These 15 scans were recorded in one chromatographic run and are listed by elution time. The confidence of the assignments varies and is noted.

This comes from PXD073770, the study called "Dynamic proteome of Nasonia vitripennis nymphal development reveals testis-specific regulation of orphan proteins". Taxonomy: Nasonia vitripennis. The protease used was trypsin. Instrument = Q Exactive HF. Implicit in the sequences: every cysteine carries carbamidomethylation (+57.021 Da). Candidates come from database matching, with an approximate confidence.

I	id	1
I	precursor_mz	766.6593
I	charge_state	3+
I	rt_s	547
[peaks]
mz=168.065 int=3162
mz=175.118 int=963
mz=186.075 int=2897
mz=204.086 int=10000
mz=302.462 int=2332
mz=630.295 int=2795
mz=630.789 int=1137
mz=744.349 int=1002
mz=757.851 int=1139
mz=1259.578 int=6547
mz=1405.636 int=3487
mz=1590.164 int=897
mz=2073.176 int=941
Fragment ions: no assignments
Candidates: no peptide assigned

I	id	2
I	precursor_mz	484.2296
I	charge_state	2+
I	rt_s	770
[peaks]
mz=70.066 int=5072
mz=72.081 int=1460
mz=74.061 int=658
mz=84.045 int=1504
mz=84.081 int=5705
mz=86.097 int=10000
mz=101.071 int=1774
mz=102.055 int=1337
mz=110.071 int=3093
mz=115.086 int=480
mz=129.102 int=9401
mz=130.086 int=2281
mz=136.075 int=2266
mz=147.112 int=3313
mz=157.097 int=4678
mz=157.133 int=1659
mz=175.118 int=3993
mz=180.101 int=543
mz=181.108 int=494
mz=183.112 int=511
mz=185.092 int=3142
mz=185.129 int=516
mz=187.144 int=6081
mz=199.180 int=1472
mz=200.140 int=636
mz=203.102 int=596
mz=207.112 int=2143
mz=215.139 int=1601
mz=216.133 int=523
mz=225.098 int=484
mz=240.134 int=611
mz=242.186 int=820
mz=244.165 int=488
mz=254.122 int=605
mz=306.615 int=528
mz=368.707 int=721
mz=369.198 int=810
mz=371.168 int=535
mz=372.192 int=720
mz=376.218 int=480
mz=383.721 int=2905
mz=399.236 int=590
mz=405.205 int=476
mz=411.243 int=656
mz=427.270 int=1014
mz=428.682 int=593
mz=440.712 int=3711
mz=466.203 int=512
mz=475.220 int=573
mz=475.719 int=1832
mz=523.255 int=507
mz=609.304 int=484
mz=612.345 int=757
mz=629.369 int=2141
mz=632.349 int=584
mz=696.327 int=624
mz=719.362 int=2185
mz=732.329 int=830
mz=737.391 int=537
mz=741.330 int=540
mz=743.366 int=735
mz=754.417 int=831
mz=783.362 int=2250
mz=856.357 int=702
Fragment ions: imm(P) at 70.066 | imm(L/I) at 86.097 | a2 at 157.097 | y1 at 175.118 | b2 at 185.092 | y8^2+ at 440.712 | precursor-H2O^2+ at 475.220 | precursor-NH3^2+ at 475.719 | y5 at 609.304 | y6 at 696.327 | y7-CH4SO at 719.362 | y7 at 783.362
Candidates:
1) SPSSM[Oxidation]SISR, fair

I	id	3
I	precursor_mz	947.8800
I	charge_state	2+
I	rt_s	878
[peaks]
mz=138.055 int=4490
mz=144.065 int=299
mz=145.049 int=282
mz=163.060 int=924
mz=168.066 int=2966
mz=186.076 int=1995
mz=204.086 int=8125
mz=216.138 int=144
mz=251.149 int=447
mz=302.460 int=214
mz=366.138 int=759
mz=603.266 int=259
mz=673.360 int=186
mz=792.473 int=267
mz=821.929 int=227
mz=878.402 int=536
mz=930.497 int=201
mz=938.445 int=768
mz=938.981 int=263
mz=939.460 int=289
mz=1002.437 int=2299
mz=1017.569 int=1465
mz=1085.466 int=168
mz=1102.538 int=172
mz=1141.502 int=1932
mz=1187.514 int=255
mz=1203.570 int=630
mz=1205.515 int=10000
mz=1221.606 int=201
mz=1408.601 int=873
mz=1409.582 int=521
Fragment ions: b8 at 1002.437
Candidates:
1) FRENPDQDDDEEEEK, tentative

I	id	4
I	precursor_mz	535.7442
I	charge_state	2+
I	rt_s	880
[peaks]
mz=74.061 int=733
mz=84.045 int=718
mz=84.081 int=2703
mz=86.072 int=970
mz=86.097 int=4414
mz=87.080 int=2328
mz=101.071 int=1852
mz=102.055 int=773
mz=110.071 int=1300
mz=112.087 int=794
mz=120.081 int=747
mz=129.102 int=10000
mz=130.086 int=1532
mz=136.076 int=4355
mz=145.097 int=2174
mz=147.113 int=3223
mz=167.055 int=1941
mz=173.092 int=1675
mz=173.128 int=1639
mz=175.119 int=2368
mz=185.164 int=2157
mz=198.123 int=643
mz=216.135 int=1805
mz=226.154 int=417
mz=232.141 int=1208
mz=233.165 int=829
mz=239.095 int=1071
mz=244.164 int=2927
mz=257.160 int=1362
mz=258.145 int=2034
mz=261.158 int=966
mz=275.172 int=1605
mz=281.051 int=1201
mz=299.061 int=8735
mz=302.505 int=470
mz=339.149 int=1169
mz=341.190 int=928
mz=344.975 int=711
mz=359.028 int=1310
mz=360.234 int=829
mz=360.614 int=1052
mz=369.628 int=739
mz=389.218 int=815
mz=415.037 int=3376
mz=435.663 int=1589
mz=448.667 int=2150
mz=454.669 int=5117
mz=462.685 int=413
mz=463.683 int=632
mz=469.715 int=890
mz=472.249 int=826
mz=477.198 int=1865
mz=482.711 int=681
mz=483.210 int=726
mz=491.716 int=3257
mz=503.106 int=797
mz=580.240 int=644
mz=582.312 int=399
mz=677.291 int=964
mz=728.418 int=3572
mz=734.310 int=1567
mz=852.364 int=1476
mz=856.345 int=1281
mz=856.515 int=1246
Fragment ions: no assignments
Candidates: no reliable match

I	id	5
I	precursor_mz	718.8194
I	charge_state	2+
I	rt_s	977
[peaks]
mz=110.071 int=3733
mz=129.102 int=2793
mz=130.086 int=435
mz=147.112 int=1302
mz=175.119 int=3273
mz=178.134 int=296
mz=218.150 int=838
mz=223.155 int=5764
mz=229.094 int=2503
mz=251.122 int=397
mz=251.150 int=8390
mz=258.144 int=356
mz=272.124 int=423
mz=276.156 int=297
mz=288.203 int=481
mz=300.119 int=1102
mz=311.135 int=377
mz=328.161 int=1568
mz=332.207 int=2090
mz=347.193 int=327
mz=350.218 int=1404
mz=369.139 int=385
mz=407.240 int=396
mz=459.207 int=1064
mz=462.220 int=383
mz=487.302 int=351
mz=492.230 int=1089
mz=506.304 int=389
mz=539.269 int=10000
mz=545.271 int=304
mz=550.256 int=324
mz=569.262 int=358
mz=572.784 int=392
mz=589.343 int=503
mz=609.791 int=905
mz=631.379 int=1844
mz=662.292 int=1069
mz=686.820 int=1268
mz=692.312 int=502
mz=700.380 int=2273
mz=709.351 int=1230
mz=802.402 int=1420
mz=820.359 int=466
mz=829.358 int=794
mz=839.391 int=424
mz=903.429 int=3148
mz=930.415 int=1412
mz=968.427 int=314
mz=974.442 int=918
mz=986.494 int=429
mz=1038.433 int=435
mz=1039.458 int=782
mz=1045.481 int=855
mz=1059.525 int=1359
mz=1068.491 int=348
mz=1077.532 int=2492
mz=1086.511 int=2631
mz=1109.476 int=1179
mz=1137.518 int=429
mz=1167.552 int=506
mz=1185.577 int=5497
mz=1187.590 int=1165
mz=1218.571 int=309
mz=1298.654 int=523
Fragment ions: y1 at 175.119 | b2 at 229.094 | b3-NH3 at 311.135 | b3 at 328.161 | y6 at 662.292 | precursor-CH4SO^2+ at 686.820 | y8 at 820.359 | b11-H2O at 968.427 | y10-CH4SO at 974.442 | y10 at 1038.433 | y11 at 1109.476
Candidates:
1) NNVAAM[Oxidation]TGPGGEM[Oxidation]R, tentative
Apparently also in the isolation window: HLVGVTHTEDEAK/2 at m/z 718.36, with y1 at 147.112 | y2 at 218.150 | b2 at 251.150 | y3 at 347.193 | b3 at 350.218 | b4 at 407.240 | y4 at 462.220 | y6 at 692.312 | y8 at 930.415 | y10 at 1086.511 | y11 at 1185.577 | b11 at 1218.571 | y12 at 1298.654

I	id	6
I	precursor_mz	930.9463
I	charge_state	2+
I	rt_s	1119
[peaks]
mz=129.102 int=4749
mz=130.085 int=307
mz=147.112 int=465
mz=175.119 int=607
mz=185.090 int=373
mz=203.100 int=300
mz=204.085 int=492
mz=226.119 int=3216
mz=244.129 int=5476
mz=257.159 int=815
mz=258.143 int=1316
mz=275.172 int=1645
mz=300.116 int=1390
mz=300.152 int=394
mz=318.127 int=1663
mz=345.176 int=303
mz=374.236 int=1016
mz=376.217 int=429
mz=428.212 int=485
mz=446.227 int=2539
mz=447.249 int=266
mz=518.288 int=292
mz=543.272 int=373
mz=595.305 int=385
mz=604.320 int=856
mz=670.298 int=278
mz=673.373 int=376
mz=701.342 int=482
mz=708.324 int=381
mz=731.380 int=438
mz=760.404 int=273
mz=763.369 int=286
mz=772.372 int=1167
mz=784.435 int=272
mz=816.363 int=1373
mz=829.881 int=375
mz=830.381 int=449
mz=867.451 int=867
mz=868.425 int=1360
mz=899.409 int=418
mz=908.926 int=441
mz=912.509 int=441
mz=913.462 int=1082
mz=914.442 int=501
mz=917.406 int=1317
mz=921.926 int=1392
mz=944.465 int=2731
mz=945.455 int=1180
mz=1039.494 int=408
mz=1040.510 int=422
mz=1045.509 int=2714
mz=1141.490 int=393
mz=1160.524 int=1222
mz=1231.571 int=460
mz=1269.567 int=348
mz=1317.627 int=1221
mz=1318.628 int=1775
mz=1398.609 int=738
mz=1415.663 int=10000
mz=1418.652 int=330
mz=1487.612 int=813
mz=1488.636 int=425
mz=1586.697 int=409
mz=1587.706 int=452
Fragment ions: y1-H2O at 129.102 | y1-NH3 at 130.085 | y1 at 147.112 | y2-H2O at 257.159 | y2-NH3 at 258.143 | y2 at 275.172 | y3 at 376.217 | y5 at 604.320 | precursor-H2O^2+ at 921.926 | b11 at 1160.524 | b15 at 1586.697 | b15 13C at 1587.706
Candidates:
1) IECSPASVGCVPIDTQK, speculative

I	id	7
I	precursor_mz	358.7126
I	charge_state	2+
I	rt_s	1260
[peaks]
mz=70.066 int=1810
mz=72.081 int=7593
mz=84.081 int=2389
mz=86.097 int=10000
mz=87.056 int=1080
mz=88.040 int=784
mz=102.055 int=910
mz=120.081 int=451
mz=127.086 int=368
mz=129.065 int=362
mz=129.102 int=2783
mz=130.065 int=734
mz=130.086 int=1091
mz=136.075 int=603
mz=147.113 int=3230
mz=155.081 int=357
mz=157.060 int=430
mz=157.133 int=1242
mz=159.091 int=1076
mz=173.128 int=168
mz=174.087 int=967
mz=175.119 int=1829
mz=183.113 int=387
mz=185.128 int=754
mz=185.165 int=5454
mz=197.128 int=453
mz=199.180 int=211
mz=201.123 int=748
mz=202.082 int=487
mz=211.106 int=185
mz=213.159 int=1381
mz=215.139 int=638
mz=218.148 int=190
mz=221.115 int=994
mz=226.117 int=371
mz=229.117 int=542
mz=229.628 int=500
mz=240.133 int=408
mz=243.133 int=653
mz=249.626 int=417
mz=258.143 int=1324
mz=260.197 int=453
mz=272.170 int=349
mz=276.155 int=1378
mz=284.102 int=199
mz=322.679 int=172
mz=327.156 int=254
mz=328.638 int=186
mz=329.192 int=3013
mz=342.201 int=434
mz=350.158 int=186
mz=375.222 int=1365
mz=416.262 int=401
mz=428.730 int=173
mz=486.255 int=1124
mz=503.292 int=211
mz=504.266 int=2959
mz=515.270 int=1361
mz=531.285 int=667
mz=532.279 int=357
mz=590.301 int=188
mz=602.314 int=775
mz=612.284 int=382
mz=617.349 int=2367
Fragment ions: no assignments
Candidates: not identified

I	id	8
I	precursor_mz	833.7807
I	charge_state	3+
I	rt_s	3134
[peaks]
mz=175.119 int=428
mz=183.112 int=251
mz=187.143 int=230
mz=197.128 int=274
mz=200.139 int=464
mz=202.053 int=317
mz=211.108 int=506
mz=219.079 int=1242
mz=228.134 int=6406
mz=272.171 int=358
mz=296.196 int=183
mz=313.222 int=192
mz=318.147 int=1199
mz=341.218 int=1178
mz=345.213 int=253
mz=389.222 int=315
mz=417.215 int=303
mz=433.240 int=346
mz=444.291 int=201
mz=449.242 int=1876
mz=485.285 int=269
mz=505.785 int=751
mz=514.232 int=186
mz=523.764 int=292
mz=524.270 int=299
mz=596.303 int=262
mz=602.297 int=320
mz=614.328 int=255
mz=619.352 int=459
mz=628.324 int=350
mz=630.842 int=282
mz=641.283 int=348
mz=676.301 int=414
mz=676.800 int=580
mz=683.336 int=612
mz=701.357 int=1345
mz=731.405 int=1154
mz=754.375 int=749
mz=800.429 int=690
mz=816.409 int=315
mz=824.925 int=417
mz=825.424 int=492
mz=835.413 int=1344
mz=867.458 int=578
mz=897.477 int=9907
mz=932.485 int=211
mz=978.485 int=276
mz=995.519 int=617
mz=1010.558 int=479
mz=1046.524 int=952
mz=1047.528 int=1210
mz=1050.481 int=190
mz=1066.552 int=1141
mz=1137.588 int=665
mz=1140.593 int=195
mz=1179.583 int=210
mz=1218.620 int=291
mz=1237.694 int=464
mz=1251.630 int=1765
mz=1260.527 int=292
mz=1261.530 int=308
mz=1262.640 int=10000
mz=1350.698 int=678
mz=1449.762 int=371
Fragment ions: no assignments
Candidates: not identified

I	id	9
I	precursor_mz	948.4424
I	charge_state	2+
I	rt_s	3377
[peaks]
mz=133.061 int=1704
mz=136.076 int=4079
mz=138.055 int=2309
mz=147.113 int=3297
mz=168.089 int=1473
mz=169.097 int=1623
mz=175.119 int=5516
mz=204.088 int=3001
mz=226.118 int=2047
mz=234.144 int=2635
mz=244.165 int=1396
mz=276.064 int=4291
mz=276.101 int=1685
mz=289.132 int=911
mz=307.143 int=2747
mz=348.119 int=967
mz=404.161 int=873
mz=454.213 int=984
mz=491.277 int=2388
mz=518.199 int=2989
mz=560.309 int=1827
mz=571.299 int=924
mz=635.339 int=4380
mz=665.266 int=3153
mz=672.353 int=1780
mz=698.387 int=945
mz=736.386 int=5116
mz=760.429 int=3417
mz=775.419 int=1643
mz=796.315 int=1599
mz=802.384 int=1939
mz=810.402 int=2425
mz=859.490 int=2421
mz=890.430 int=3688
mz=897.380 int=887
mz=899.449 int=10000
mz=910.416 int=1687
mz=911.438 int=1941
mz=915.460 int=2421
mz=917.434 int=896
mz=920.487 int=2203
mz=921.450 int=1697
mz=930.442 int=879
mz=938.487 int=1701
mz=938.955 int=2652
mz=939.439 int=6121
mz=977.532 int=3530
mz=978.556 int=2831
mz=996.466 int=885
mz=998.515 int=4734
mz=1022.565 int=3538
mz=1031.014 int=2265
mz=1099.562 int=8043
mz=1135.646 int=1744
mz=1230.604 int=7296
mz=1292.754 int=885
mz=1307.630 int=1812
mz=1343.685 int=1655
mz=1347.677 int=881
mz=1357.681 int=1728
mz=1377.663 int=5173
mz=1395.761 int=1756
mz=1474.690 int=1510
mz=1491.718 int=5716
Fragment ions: no assignments
Candidates: none found

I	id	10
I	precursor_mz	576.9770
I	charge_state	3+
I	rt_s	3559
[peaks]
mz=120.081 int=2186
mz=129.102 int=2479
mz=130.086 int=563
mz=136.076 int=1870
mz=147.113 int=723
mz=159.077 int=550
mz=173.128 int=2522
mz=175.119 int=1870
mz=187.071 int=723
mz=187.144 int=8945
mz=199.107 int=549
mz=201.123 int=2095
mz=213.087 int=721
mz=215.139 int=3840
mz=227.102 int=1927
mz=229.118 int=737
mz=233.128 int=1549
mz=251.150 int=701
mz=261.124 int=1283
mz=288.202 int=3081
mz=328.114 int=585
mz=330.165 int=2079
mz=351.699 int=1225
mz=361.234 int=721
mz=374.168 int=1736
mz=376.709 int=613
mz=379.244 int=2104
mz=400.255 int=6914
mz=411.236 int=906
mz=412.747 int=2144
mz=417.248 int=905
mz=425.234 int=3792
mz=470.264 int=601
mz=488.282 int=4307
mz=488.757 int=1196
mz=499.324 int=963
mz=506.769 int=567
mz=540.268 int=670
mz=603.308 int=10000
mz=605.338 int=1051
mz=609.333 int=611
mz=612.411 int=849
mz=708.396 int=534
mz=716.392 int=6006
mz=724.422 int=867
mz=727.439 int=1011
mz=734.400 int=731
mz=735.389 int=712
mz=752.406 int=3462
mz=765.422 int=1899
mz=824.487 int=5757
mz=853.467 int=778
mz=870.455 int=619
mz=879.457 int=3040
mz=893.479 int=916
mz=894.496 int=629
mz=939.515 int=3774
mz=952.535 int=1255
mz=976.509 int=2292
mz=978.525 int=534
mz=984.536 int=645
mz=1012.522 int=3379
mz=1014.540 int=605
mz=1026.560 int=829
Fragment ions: no assignments
Candidates: unknown
Part of the spectrum fits: KLHPEFPYIDAEIR/3 at m/z 576.64, with y1 at 175.119 | y2 at 288.202 | b3 at 379.244 | y3 at 417.248 | y4 at 488.282 | y5 at 603.308 | b5 at 605.338 | y6 at 716.392 | b6 at 752.406 | y7 at 879.457 | y8 at 976.509 | b8 at 1012.522

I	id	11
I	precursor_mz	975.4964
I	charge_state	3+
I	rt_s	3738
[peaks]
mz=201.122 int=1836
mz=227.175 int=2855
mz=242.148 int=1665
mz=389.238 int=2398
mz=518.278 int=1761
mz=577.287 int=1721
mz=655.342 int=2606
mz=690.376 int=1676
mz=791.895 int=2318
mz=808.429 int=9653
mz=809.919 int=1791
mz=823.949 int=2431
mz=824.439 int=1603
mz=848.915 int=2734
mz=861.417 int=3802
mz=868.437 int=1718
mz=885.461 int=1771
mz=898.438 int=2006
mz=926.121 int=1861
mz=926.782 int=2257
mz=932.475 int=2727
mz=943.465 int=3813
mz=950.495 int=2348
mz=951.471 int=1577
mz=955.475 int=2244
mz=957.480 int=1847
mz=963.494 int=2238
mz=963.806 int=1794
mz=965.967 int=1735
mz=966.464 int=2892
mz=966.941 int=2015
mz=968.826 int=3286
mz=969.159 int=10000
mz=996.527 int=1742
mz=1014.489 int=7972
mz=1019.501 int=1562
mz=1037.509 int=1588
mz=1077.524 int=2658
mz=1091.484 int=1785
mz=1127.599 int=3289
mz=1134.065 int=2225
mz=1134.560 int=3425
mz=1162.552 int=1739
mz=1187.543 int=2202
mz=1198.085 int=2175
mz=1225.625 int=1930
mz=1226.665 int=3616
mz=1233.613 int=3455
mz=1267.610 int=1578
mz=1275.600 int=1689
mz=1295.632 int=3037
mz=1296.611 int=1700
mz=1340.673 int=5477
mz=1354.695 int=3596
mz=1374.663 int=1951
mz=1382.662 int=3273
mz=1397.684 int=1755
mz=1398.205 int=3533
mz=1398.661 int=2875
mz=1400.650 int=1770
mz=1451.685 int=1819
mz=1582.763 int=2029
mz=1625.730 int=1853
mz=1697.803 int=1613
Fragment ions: no assignments
Candidates: no reliable match

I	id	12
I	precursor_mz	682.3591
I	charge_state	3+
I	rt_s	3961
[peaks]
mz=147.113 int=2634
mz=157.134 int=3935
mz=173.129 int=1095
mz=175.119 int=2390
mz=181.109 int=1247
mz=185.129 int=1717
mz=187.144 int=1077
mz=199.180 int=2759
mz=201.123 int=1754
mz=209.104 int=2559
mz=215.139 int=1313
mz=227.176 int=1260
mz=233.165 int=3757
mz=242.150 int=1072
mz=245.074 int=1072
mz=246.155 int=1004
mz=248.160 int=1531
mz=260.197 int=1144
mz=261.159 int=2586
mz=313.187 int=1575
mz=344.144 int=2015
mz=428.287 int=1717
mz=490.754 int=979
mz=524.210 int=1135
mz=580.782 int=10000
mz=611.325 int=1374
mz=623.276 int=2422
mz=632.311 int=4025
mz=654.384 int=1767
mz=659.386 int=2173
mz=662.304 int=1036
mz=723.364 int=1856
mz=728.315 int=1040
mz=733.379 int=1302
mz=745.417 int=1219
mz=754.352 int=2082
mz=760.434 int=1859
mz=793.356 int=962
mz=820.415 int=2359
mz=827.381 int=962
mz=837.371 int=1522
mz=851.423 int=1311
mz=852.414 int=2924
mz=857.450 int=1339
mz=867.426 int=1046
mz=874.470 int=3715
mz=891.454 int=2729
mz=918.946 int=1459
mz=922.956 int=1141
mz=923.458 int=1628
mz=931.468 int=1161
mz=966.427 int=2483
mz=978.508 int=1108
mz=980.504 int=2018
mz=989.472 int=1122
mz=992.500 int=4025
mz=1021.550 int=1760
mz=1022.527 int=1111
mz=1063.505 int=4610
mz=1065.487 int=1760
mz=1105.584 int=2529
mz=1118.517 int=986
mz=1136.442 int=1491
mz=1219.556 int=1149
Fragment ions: no assignments
Candidates: no peptide assigned
Part of the spectrum fits: HAADEVVDEVKEFAQETK/3 at m/z 682.33, with y1 at 147.113 | b2 at 209.104 | y2 at 248.160 | b5 at 524.210 | b6 at 623.276 | y6 at 723.364 | b8 at 837.371 | y7 at 852.414 | y8 at 980.504 | b10 at 1065.487

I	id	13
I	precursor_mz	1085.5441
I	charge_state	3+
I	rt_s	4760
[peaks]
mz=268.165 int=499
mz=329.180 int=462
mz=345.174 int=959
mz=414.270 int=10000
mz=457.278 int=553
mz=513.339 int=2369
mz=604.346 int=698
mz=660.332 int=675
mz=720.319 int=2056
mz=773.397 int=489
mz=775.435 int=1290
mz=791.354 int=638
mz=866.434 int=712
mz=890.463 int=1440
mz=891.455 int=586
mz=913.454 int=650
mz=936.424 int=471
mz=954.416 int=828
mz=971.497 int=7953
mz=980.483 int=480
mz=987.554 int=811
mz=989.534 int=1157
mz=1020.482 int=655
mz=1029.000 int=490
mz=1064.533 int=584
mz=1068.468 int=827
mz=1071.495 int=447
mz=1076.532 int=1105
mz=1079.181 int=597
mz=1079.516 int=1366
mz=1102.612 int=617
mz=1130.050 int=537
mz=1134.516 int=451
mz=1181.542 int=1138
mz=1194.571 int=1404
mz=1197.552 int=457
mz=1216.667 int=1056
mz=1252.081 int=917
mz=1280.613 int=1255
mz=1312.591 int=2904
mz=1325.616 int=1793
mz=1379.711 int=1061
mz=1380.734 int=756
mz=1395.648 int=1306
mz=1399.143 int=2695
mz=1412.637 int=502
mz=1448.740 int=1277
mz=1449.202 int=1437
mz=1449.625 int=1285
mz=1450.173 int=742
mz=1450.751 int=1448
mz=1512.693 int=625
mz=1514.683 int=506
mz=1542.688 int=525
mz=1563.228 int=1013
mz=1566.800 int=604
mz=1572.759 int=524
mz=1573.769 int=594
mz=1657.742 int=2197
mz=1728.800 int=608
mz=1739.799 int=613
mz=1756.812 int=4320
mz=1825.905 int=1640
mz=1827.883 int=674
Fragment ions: no assignments
Candidates: no reliable match
Part of the spectrum fits: KSEPYDAYNLVDFDVPIGK/2 at m/z 1085.54, with y4 at 414.270 | y5 at 513.339 | b6 at 720.319 | y7 at 775.435 | b7 at 791.354 | y8 at 890.463 | b8 at 954.416 | y9 at 989.534 | b9 at 1068.468 | y10 at 1102.612 | b10 at 1181.542 | b11 at 1280.613 | b12 at 1395.648 | y13 at 1450.751 | b14 at 1657.742 | b15 at 1756.812 | y16 at 1825.905

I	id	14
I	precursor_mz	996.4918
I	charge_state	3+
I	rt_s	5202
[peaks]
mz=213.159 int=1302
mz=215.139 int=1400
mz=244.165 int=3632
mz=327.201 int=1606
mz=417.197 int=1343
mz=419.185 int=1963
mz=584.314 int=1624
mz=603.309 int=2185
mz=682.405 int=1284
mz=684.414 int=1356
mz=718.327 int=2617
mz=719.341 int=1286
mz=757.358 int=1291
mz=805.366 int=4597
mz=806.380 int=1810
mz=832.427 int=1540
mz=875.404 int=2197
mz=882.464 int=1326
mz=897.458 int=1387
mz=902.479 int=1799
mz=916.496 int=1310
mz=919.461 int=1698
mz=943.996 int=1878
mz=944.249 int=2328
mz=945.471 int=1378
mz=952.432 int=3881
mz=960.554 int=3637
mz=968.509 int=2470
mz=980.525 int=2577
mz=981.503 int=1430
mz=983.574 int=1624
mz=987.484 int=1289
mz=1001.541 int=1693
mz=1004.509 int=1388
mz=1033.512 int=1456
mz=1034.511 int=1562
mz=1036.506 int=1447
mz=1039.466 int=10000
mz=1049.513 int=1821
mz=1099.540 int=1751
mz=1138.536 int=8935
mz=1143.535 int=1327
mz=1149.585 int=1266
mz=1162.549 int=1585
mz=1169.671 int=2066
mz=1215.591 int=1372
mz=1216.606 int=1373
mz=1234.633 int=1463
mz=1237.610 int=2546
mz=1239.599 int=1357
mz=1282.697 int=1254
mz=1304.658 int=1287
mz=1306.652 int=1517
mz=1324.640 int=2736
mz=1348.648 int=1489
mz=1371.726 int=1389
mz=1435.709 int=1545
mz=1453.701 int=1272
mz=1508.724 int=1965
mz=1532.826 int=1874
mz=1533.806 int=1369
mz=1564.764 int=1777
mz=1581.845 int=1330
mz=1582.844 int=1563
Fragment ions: no assignments
Candidates: none found

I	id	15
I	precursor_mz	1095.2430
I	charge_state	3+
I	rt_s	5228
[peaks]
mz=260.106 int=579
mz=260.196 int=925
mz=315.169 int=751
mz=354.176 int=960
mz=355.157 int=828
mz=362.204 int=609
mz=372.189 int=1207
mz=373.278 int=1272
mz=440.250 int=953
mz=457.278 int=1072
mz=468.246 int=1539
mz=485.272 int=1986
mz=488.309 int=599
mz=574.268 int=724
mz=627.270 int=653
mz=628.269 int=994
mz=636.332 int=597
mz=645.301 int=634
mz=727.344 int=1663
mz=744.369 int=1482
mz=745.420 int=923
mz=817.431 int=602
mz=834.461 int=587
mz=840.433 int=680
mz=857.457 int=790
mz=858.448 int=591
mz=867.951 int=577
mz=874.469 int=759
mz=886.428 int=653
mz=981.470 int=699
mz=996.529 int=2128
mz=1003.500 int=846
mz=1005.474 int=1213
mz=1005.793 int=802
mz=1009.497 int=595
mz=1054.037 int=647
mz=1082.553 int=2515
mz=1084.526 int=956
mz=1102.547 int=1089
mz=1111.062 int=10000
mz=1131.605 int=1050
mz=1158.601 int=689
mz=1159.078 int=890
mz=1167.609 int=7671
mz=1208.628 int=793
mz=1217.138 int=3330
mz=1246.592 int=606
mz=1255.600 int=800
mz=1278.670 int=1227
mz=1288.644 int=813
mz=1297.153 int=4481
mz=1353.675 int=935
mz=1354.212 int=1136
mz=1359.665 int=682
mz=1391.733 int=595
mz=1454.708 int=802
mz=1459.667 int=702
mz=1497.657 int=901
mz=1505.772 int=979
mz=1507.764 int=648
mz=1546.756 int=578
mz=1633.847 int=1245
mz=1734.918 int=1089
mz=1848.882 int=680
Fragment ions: no assignments
Candidates: unassigned